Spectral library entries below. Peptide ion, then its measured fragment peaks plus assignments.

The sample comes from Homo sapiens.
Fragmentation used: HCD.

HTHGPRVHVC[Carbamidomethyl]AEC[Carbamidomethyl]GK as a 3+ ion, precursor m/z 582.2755
129.102,17.8 = y1-H2O
130.008,2.8
130.087,5.1 = y1-NH3
131.082,2.5
133.043,2.9 = Imm-C(cam)
134.529,2.7
147.113,5.9 = y1
149.024,13.8
158.593,2.4
166.098,5.8
173.094,3.1
195.088,3.7
204.136,7.9 = y2
214.843,4.0
215.162,2.9
221.103,4.2 = b2-H2O
226.154,2.9
239.115,27.3 = b2
244.167,5.6
314.139,4.1
314.798,3.4
333.191,3.7
364.166,15.9 = y3
378.741,4.3
400.249,32.5
400.702,4.3
466.237,5.1
487.793,19.6
488.759,6.1
493.206,5.1 = y4
533.294,5.3
551.838,100.0
559.018,7.7
567.327,4.7
576.268,38.9 = p-H2O+++
592.844,6.6
656.877,7.3
685.332,22.7 = y12++
685.825,14.1
724.281,8.2 = y6
753.853,28.0 = y13++
754.363,23.4
772.410,5.5
804.382,15.9 = y14++
805.375,5.3
809.383,5.8
809.875,13.7
823.344,5.4 = y7
864.463,6.2
864.957,8.5
970.508,5.6
Confidence: 99%

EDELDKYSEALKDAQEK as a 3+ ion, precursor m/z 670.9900
129.067,6.1
129.103,100.0 = y1-H2O
130.087,14.7 = y1-NH3
136.077,24.6 = Imm-Y
147.114,13.9 = y1
157.134,5.2
175.121,5.8
181.063,13.7
185.483,4.8
199.073,13.1
200.104,5.5 = int AQ
201.088,5.6 = int EA
217.083,9.6 = a2
226.121,13.1
227.069,22.2 = b2-H2O
240.135,7.6
242.152,5.6
244.131,6.4 = int DK
245.078,15.2 = b2
255.021,9.5
258.146,25.2 = y2-H2O
276.158,12.4 = y2
284.013,13.7
313.028,13.8
339.207,6.7
356.112,22.6 = b3-H2O
359.692,11.8 = y6++
374.121,11.2 = b3
377.448,5.7
380.148,7.2 = int YSE
401.205,6.5 = int SEAL
434.646,11.5
434.697,8.2
450.453,6.7
451.038,7.6
451.751,12.9 = y8++
452.255,13.0 = y8++ M+1
462.492,6.8
469.206,6.7
475.254,40.5 = y4
511.804,7.0
572.274,9.1 = y5-H2O
573.255,8.2 = y5-NH3
583.633,8.3
583.968,10.9
589.632,7.5 = y15+++
590.282,65.7 = y5
605.260,7.2
613.368,11.7
641.326,30.4 = y11++
664.991,48.6 = p-H2O+++
705.372,35.6 = y12++
705.888,9.4
718.380,56.9 = y6
762.889,26.4 = y13++
807.401,10.5
831.462,25.3 = y7
883.953,11.3 = y15++
902.497,14.1 = y8
1118.571,10.6 = y10
1144.489,8.2
1388.783,8.7
1640.972,10.0
1730.636,9.6
Confidence: 99%

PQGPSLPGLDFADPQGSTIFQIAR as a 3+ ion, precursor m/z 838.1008
120.081,21.7 = Imm-F
175.119,7.3 = y1
177.103,15.1
205.098,11.7
226.119,16.5 = b2
234.145,7.8
246.157,12.4 = y2
262.118,15.3
381.190,16.0
400.172,8.9
409.188,15.0
480.259,12.9
485.221,7.2
487.302,9.9 = y4
508.258,10.4
529.215,9.0
544.700,8.0
557.368,8.0
562.299,32.6 = b6-H2O
580.310,44.7 = b6
591.315,7.8
591.829,8.7
600.826,10.3 = y11-NH3++
609.337,100.0 = y11++
634.372,26.6 = y5
635.360,12.5
642.301,12.4
650.297,7.5
666.849,11.7 = y12++
716.324,27.9
724.387,8.8
747.448,9.8 = y6
784.493,10.6
831.745,7.8
834.407,8.0
834.920,12.8
839.741,8.7
840.008,71.0
847.466,10.0 = b9
848.493,17.4 = y7
869.938,15.7
870.433,25.7
936.539,7.9
951.461,19.4
951.967,36.8
962.495,17.4 = b10
966.997,21.7 = y18++
992.553,29.5 = y9
1001.992,48.4
1002.490,81.4
1051.525,27.4
1052.024,51.8
1087.406,8.0
1088.397,11.2
1100.646,7.8
1109.538,12.7
1126.070,9.7
1153.561,11.1
1154.070,18.4
1180.599,8.3 = b12
1181.604,8.7 = b12 M+1
1217.664,31.5 = y11
1295.624,43.5 = b13
1332.689,8.0 = y12
Confidence: 99%

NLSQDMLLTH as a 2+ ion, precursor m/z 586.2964
110.072,4.9 = Imm-H
120.081,18.9
126.244,1.9
129.103,15.4
136.076,27.3
138.092,2.6
141.102,4.4
143.081,2.2
147.114,3.6
154.139,2.3
155.118,16.5
156.077,29.6 = y1
157.134,3.4
161.093,22.3
175.121,3.0
177.714,2.4
180.873,2.4
183.113,17.1 = int LS-H2O
191.119,3.5
200.140,100.0 = a2
201.124,2.8 = int LS
211.107,11.0 = b2-NH3
213.088,3.1
213.993,3.5
217.138,5.9
228.121,2.2
228.136,33.8 = b2
239.115,3.3 = y2-H2O
244.166,4.3
246.157,6.8
251.873,2.9
255.020,5.2
255.221,2.9
257.126,31.4 = y2
261.124,2.9
274.015,12.1
284.009,10.8
315.167,4.5 = b3
324.156,3.0
331.128,3.0 = int SQD
350.983,12.4
370.210,14.1 = y3
376.151,7.5
429.248,3.7
454.975,4.3
455.972,4.3
475.218,3.6
483.293,7.3 = y4
496.992,6.6
536.237,3.5
539.214,5.9
575.251,4.1
592.313,7.1
610.284,4.7
614.335,5.5 = y5
638.285,13.0
729.359,17.2 = y6
759.432,4.1
840.391,12.2 = y7-NH3
850.371,21.8
865.481,15.1
944.457,39.1 = y8
984.408,4.3
1067.531,4.8
Confidence: 99%

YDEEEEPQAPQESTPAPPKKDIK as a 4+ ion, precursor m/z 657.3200
101.071,12.6 = Imm-Q
102.055,11.1 = Imm-E
115.087,36.7
120.081,17.2
129.103,25.2 = y1-H2O
136.076,31.7 = Imm-Y
147.113,17.2 = y1
149.023,12.7
157.134,32.5
175.119,8.9
185.129,23.5
198.124,8.3 = int PQ-CO
226.119,66.0 = int PQ
241.082,11.4 = int EE-H2O
245.077,6.7 = int DE
251.103,8.9 = a2
256.166,10.1
259.093,14.5 = int EE
260.197,44.3 = y2
279.097,17.4 = b2
297.156,18.2 = int PQA
337.150,6.7 = int EPQ-H2O
355.162,16.1 = int EPQ
370.126,7.5 = int EEE-H2O
388.135,9.9 = int EEE
408.140,9.8 = b3
413.264,14.5 = y7++
497.309,10.4 = y9++
503.162,7.7 = int DEEE
506.616,17.3
512.620,73.5 = y14+++
537.184,10.1 = b4
589.284,8.0
591.281,10.5
591.348,8.5 = y11++
611.335,15.3 = y17+++
626.800,16.1
627.301,18.6
632.205,8.1
638.833,24.3
648.215,7.3 = b5-H2O
662.320,15.4
666.225,11.0 = b5
695.371,8.1
697.837,43.5
719.897,7.5 = y13++
728.467,6.5 = y6
750.906,9.7
759.917,8.7 = y14-NH3++
768.426,100.0 = y14++
789.898,11.3
794.307,8.7
795.266,31.5 = b6
803.943,20.4 = y15++
807.506,7.2 = y7-H2O
814.884,13.2
825.521,22.9 = y7
841.492,11.8
859.461,6.7 = y16-NH3++
892.321,9.4 = b7
916.496,7.4 = y17++
993.609,17.3 = y9
1020.382,12.7 = b8
1091.412,8.6 = b9
Confidence: 99%

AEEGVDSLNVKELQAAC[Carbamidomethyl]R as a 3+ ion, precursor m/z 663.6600
101.071,19.1 = Imm-Q
102.056,52.0 = Imm-E
120.081,58.9
129.066,15.7
129.103,98.7
130.087,19.4
136.076,44.8
147.113,21.8
155.082,23.5
171.113,13.4
173.092,100.0 = a2
173.129,22.2
175.119,33.3 = y1
183.113,15.9
186.124,8.4
187.071,14.6
189.087,13.7
197.129,13.9
201.087,86.9 = b2
201.124,36.4
217.082,17.4
240.135,8.3
244.093,16.4
244.166,26.3
246.127,49.0
267.150,16.6
274.123,38.6
301.115,17.0
345.160,39.0
357.178,8.3
383.157,11.9
406.187,14.8 = y3
477.224,26.0 = y4
490.742,31.9
594.812,16.1 = y10++
605.284,17.7 = y5
618.759,13.5
649.309,24.3
655.310,27.9
655.801,13.7
672.369,20.9
686.390,28.9
694.871,29.0 = y12++
718.331,25.5
752.383,78.5 = y13++
773.418,12.4
789.411,15.9
801.918,12.7 = y14++
814.384,23.3
830.430,50.8 = y15++
847.411,18.8 = y7
884.491,25.3
885.945,12.7 = y16-H2O++
886.440,16.7 = y16-NH3++
894.951,92.5 = y16++
915.477,16.5
916.480,20.9
927.468,20.1
975.504,27.5 = y8
978.474,13.4
979.477,24.3
980.478,58.3
1033.517,24.5
1051.511,20.5
Confidence: 99%